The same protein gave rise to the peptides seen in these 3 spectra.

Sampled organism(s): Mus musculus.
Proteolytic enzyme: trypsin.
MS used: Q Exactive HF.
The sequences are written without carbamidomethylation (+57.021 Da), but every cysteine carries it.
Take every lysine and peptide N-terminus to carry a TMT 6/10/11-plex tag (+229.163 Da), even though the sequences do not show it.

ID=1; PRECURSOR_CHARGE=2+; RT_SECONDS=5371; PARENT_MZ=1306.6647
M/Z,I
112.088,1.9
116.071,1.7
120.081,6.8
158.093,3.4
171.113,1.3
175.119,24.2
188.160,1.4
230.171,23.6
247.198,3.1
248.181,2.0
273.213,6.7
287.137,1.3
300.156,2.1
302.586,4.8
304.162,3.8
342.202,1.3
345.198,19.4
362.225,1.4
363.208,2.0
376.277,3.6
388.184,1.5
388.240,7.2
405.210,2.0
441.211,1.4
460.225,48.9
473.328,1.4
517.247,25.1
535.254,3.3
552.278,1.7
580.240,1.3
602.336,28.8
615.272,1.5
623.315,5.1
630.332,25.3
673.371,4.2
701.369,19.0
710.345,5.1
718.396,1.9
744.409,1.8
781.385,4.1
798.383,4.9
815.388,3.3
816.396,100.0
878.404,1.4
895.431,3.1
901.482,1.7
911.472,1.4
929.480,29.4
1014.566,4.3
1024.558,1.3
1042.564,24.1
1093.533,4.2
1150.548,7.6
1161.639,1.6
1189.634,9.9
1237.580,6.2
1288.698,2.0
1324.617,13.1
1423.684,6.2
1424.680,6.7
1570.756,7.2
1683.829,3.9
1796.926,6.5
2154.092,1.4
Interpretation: DDGLADLLFVSSGPTNASAFTER, probability 99%
Fragment ions: [(175.12, "y1+"), (304.16, "y2+"), (405.21, "y3+"), (552.28, "y4+"), (623.32, "y5+"), (710.35, "y6+"), (781.39, "y7+"), (895.43, "y8+"), (1093.53, "y10+"), (1150.55, "y11+"), (1237.58, "y12+"), (1324.62, "y13+"), (1423.68, "y14+"), (1570.76, "y15+"), (1683.83, "y16+"), (1796.93, "y17+"), (345.20, "b1+"), (460.23, "b2+"), (517.25, "b3+"), (630.33, "b4+"), (701.37, "b5+"), (816.40, "b6+"), (929.48, "b7+"), (1042.56, "b8+"), (1189.63, "b9+"), (1288.70, "b10+"), (158.09, "y1-NH3+"), (287.14, "y2-NH3+"), (388.18, "y3-NH3+"), (535.25, "y4-NH3+"), (878.40, "y8-NH3+"), (798.38, "b6-H2O+"), (911.47, "b7-H2O+"), (1024.56, "b8-H2O+"), (602.34, "a4+"), (673.37, "a5+"), (901.48, "a7+"), (1014.57, "a8+"), (1161.64, "a9+"), (171.11, "int(GL)"), (300.16, "int(LAD)"), (342.20, "int(DLL)"), (112.09, "R-NH3 immonium"), (120.08, "F immonium"), (230.17, "cleaved tag"), (1424.68, "y14+ isotope")]

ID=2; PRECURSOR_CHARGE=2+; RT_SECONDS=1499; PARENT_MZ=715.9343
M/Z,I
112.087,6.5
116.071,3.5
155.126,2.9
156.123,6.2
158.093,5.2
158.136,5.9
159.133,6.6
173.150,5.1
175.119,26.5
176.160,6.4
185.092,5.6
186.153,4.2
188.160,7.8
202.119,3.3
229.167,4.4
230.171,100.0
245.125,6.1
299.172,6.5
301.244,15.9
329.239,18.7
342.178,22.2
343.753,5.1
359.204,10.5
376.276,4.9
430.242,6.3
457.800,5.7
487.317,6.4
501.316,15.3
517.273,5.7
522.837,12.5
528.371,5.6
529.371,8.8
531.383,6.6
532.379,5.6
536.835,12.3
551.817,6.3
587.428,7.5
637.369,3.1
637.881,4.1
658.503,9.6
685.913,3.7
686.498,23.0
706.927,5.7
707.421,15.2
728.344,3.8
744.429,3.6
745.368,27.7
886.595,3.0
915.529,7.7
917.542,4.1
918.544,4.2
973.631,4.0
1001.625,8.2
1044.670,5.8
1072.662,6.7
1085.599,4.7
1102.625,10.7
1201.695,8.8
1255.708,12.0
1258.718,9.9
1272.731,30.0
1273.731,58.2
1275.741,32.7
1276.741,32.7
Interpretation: VKPMSAPSR, probability 99%
Fragment ions: [(175.12, "y1+"), (359.20, "y3+"), (430.24, "y4+"), (517.27, "y5+"), (745.37, "y7+"), (1102.63, "y8+"), (551.82, "y8++"), (329.24, "b1+"), (686.50, "b2+"), (457.80, "b4++"), (1001.63, "b5+"), (501.32, "b5++"), (1072.66, "b6+"), (536.84, "b6++"), (158.09, "y1-NH3+"), (245.13, "y2-NH3+"), (342.18, "y3-NH3+"), (728.34, "y7-NH3+"), (1085.60, "y8-NH3+"), (301.24, "a1+"), (658.50, "a2+"), (973.63, "a5+"), (1044.67, "a6+"), (706.93, "precursor-H2O++"), (707.42, "precursor-NH3++"), (112.09, "R-NH3 immonium"), (230.17, "cleaved tag")]

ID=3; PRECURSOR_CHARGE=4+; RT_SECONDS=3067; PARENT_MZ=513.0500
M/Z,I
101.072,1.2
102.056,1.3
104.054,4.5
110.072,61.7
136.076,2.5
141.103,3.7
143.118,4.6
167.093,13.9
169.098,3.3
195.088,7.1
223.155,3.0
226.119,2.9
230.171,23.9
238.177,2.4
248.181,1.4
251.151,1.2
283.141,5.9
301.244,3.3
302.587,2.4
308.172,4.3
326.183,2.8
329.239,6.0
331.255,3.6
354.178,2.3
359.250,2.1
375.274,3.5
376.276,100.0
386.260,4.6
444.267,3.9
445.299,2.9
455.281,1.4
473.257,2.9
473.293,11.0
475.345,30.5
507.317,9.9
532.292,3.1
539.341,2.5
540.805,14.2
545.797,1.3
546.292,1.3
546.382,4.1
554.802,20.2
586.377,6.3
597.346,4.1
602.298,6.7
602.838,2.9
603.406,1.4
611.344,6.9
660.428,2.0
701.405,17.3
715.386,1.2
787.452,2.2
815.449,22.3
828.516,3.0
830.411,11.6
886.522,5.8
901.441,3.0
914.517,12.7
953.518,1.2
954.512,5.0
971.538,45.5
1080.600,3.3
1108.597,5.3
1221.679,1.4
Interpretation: VGSLDNVGHLPAGGAVK, probability 90%
Fragment ions: [(376.28, "y1+"), (475.35, "y2+"), (238.18, "y2++"), (546.38, "y3+"), (603.41, "y4+"), (660.43, "y5+"), (828.52, "y7+"), (329.24, "b1+"), (386.26, "b2+"), (473.29, "b3+"), (586.38, "b4+"), (701.41, "b5+"), (815.45, "b6+"), (914.52, "b7+"), (971.54, "b8+"), (1108.60, "b9+"), (554.80, "b9++"), (1221.68, "b10+"), (611.34, "b10++"), (359.25, "y1-NH3+"), (455.28, "b3-H2O+"), (953.52, "b8-H2O+"), (954.51, "b8-NH3+"), (545.80, "b9-H2O++"), (546.29, "b9-NH3++"), (715.39, "b13-NH3++"), (301.24, "a1+"), (445.30, "a3+"), (787.45, "a6+"), (886.52, "a7+"), (1080.60, "a9+"), (141.10, "int(PA-CO)"), (167.09, "int(GH-CO)"), (169.10, "int(PA)"), (195.09, "int(GH)"), (223.16, "int(HL-CO)"), (226.12, "int(PAG)"), (251.15, "int(HL)"), (283.14, "int(PAGG)"), (308.17, "int(GHL)"), (354.18, "int(PAGGA)"), (110.07, "H immonium"), (230.17, "cleaved tag")]

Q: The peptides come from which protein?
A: Microtubule-associated protein 4 (Map4, P27546).

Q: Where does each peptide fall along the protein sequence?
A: DDGLADLLFVSSGPTNASAFTER (146-168), VKPMSAPSR (862-870), VGSLDNVGHLPAGGAVK (1044-1060).

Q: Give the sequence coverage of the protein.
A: 49 of its 1125 residues (4%).